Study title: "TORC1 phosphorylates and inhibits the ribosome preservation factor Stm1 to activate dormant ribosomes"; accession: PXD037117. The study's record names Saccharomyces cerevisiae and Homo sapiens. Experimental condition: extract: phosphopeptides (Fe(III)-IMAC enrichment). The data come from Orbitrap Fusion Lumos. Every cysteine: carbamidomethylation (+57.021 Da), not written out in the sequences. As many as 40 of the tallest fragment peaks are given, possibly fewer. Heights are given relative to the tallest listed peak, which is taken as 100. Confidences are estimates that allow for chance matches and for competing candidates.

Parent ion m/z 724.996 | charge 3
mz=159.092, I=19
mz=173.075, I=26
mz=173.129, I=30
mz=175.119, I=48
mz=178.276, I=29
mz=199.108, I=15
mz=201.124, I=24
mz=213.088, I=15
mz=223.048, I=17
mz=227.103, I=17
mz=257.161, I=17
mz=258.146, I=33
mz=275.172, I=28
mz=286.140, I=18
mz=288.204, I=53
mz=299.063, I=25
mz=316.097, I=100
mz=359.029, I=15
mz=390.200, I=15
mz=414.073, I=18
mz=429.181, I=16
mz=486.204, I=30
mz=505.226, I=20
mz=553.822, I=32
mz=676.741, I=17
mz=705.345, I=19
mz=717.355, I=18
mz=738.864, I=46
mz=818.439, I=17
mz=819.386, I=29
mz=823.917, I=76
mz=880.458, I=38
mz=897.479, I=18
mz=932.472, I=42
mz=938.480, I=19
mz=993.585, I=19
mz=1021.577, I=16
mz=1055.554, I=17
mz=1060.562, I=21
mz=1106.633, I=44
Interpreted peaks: b3-H3PO4 316.097 | y15²⁺ 823.917 | y13²⁺ 738.864 | y8 932.472 | y16²⁺ 880.458 | y2-NH3 258.146 | internal TV-CO 173.129 | b5-H3PO4 486.204 | y7 819.386 | y2 275.172 | internal TV 201.124 | y9 1060.562 | y4 505.226 | y6 705.345 | internal DLG 286.140 | b3 414.073 | y2-H2O 257.161 | b4-H3PO4 429.181 | y3 390.200
Proposed peptide: S[Phospho]MDLGIADETKLNTVDDQK, probability 99%
Calculated mass: 2171.9657 Da
Matched intensity: 56%
Bond coverage: 10 of 18
Precursor neutral mass: 2171.966 Da
Order taken from the database: S1-D3, G5-I6, A7-T10, T14-V15, Q18-K19